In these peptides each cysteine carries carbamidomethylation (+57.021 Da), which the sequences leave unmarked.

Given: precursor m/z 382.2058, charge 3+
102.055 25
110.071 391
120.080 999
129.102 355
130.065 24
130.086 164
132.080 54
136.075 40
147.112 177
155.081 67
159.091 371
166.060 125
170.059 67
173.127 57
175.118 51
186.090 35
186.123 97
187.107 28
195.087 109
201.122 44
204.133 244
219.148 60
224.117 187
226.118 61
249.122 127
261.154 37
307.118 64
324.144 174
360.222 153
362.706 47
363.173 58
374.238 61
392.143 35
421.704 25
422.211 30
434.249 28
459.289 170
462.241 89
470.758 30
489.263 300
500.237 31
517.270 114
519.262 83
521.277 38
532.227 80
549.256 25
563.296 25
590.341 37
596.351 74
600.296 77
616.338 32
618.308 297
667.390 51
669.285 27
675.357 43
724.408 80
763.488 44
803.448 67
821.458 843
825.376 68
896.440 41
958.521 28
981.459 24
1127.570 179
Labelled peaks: 147.112 is y1, 204.133 is y2, 360.222 is y4, 459.289 is y5, 596.351 is y6, 667.390 is y7, 724.408 is y8, 362.706 is y8++, 821.458 is y9, 958.521 is y10, 324.144 is b2, 549.256 is b5, 421.704 is b8++, 129.102 is y1-H2O, 130.086 is y1-NH3, 186.123 is y2-H2O, 187.107 is y2-NH3, 155.081 is int PG, 226.118 is int PGA, 363.173 is int HPGA, 462.241 is int PGAHV, 519.262 is int PGAHVG, 110.071 is imm(H), 159.091 is imm(W)
Leading candidate: WHPGAHVGVGK
How sure: almost certain
Modifications: none
Molecular formula: C53H77N17O12
Calculated mass: 1143.5938 Da
Share of listed intensity explained: 50%
Backbone bonds with an ion: 10 of 10
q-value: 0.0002
Source protein: Large ribosomal subunit protein bL27m (MRPL27, Q9P0M9)
Neutral mass: 1143.596 Da
Order not shown by the fragments: none

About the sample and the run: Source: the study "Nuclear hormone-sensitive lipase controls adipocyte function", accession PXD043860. This sample is of Homo sapiens origin. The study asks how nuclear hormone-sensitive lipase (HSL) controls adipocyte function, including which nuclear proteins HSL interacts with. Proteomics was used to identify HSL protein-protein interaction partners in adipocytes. The protease used was trypsin. Acquired on Q Exactive. Peaks come from MaxQuant's processed lists, in which most multiply charged fragments are given as 1+.